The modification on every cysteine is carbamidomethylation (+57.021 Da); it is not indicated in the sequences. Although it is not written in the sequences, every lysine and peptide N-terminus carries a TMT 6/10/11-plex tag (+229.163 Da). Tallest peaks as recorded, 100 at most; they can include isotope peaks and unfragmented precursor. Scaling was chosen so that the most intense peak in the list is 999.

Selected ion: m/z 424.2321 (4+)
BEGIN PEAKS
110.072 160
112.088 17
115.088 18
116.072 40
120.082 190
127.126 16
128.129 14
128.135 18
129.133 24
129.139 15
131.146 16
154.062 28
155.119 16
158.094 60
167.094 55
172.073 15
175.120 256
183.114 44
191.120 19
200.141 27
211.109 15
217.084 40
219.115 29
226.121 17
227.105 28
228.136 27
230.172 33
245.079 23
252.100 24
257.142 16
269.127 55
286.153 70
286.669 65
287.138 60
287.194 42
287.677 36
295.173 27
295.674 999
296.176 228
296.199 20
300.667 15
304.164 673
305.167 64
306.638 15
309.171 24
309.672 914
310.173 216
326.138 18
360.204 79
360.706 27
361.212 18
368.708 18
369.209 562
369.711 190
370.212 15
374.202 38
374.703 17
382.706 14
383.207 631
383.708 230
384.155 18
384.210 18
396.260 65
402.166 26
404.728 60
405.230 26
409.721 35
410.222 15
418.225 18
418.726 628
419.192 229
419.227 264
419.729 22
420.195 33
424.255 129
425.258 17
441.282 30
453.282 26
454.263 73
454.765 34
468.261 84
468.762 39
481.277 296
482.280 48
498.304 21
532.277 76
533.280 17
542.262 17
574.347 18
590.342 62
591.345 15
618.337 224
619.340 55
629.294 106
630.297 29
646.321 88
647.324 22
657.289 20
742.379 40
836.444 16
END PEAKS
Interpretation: GHGHFAVLNLDER
Estimated probability: 99%
Chemical formula: C72[13C]4H117N22[15N]O21
Error: +5.5 ppm
Protein: Xanthine dehydrogenase (Dhaf_3138, B8G0A0)
Protein positions: 175-187
Precursor neutral mass: 1692.899 Da
Residues the ladder does not order: H2-G3
Marked peaks:
309.672 → b4++
304.164 → y2
383.207 → b5++
418.726 → b6++
481.277 → b3
419.227 → b6++ 13C
175.120 → y1
383.708 → b5++ 13C
419.192 → y3
618.337 → b4
310.173 → b4++ 13C
120.082 → immonium F
110.072 → immonium H
629.294 → y5-NH3
646.321 → y5
468.261 → b7++
532.277 → y4
286.153 → y2-H2O
396.260 → a2
305.167 → y2 13C
590.342 → a4
287.138 → y2-NH3
158.094 → y1-NH3
619.340 → b4 13C
482.280 → b3 13C
287.194 → b1
742.379 → y6-NH3
217.084 → internal DE-CO
468.762 → b7++ 13C
374.202 → b5-H2O++
409.721 → b6-H2O++
230.172 → intact tag
420.195 → y3 13C
219.115 → internal FA
630.297 → y5-NH3 13C
200.141 → internal LN-CO
228.136 → internal LN
402.166 → y3-NH3
453.282 → a3
129.133 → tag reporter
245.079 → internal DE
647.324 → y5 13C
419.729 → b6++ 13C2
191.120 → internal FA-CO
384.210 → b5++ 13C2
128.135 → tag reporter
112.088 → immonium R-NH3
533.280 → y4 13C
374.703 → b5-H2O++ 13C
131.146 → tag reporter
127.126 → tag reporter
836.444 → b6
410.222 → b6-H2O++ 13C
591.345 → a4 13C
300.667 → b4-H2O++
129.139 → tag reporter
128.129 → tag reporter

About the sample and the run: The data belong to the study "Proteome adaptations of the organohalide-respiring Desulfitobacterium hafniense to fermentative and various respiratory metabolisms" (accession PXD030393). The sample analysed here came from Desulfitobacterium hafniense DCB-2. Experimental condition: strain: DCB-2; material: cells; extract: OFF-Gel peptide fraction; fraction: 07. The protease used was trypsin. Peptides were fragmented with HCD and the spectra were recorded on Orbitrap Fusion Lumos.